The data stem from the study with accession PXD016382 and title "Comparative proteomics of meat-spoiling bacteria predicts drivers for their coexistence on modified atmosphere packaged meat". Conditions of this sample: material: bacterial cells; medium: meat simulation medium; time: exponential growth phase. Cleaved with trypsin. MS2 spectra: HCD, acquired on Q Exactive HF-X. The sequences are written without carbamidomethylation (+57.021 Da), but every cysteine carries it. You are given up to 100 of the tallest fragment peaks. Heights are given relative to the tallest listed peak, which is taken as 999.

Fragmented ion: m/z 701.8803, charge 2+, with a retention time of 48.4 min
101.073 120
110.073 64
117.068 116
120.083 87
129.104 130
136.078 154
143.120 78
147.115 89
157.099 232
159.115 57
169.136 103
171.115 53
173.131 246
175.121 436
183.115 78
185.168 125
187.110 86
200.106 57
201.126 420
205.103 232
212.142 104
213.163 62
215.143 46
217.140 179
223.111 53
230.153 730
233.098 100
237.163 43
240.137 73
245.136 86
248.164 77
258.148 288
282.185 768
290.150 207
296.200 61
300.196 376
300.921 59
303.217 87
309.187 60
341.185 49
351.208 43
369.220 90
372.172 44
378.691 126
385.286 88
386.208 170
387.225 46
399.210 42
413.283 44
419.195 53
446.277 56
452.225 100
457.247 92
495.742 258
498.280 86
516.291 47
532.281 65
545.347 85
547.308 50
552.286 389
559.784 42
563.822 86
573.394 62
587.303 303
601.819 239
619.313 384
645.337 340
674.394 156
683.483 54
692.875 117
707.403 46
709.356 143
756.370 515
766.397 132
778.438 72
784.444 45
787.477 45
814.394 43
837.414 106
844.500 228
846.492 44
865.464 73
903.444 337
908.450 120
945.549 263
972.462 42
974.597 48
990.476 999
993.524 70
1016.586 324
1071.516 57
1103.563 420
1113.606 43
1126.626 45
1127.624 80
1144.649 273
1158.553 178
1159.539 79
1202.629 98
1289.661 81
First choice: ISVISFHSLEDR
Posterior probability: 99%
Modified residues: none | Formula: C62H99N17O20 | Calculated mass: 1401.7252 Da | Bonds covered: 11 of 11 | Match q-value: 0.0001 | Neutral mass: 1401.746 Da | Residues the ladder does not order: none
Assignments:
mz,ion
990.476,y8
282.185,b3-18
756.370,y6
175.121,y1
1103.563,y9
201.126,b2
552.286,y9^2+
619.313,y5
300.196,b3
645.337,y11^2+
903.444,y7
495.742,y8^2+
173.131,a2
601.819,y10^2+
290.150,y2
378.691,y6^2+
185.168,int. VI-28
692.875,prec-18^2+
452.225,y7^2+
1202.629,y10
385.286,a4
120.083,immonium F
187.110,int. SV
1289.661,y11
183.115,b2-18
532.281,y4
110.073,immonium H
213.163,int. VI
159.115,int. SV-28
419.195,y3
784.444,b7
372.172,int. SFH
413.283,b4
1113.606,b10
972.462,y8-18
Probable co-eluting peptide: IMSYAQGFAQMR/2 at m/z 701.84, with b2 245.136, y6 709.356, y7 837.414, y8 908.450, y9 1071.516, y10 1158.553